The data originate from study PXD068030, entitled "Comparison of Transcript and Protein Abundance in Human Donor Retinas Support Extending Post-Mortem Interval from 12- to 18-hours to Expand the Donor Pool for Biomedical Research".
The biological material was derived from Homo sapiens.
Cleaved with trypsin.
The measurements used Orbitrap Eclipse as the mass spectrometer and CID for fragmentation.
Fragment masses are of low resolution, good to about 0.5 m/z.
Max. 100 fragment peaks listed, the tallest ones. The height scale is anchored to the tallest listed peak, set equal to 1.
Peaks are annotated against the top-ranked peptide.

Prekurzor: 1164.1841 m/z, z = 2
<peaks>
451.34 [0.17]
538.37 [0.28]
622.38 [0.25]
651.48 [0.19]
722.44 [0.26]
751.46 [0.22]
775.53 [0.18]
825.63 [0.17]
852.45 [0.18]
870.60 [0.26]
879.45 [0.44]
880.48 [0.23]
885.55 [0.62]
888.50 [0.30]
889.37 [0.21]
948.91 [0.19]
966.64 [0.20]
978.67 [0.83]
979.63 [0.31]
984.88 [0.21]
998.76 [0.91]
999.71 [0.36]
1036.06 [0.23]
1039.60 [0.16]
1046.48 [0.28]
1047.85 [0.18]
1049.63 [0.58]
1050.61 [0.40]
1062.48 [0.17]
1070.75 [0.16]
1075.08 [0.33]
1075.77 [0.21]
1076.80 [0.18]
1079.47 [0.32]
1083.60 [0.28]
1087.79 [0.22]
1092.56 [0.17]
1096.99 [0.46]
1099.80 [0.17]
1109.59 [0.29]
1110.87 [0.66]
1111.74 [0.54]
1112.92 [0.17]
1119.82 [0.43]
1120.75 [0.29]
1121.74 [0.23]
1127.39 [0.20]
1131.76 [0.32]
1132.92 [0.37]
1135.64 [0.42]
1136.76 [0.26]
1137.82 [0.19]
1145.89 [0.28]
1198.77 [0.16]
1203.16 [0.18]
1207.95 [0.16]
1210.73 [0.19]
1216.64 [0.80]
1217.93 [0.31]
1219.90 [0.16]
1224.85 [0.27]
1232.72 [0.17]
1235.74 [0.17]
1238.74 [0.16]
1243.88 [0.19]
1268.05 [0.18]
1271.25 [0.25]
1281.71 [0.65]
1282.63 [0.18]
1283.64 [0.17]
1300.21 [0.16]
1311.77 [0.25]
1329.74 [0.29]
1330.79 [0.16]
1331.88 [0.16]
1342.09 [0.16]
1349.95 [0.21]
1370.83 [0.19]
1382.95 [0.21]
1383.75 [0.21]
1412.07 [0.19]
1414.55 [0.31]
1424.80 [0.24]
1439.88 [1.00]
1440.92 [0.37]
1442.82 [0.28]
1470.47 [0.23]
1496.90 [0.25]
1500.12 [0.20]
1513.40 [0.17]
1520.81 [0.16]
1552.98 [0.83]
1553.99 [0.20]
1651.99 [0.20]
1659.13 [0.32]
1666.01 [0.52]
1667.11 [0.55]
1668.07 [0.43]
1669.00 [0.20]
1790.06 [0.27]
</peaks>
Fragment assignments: 451.34 (y1), 538.37 (y2), 651.48 (y3), 722.44 (y4), 885.55 (y5), 998.76 (y6), 1111.74 (y7), 1224.85 (y8), 1281.71 (y9), 1382.95 (y10), 1439.88 (y11), 1552.98 (y12), 1651.99 (y13), 775.53 (b8), 888.50 (b9), 1046.48 (b11), 1216.64 (b13), 1329.74 (b14), 1442.82 (b15), 1790.06 (b18), 1311.77 (b14-H2O), 1424.80 (b15-H2O), 889.37 (b9 iso1), 999.71 (y6 iso1), 1112.92 (y7 iso1), 1282.63 (y9 iso1), 1330.79 (b14 iso1), 1440.92 (y11 iso1), 1553.99 (y12 iso1)
Possible peptides:
1. TGVTGPYVLGTGLILYALSK(tmtpro)	secure, 99%
Elemental formula: C103[13C]7H180N22[15N]2O30 | Calculated monoisotopic mass: 2326.3473 Da | Share of listed intensity explained: 36% | Backbone bonds with an ion: 13 of 19 | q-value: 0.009 | Protein: ATP synthase peripheral stalk subunit b, mitochondrial (ATP5PB, P24539) | Protein positions: 71-90 | Organism: Homo sapiens | Measured neutral mass: 2326.354 Da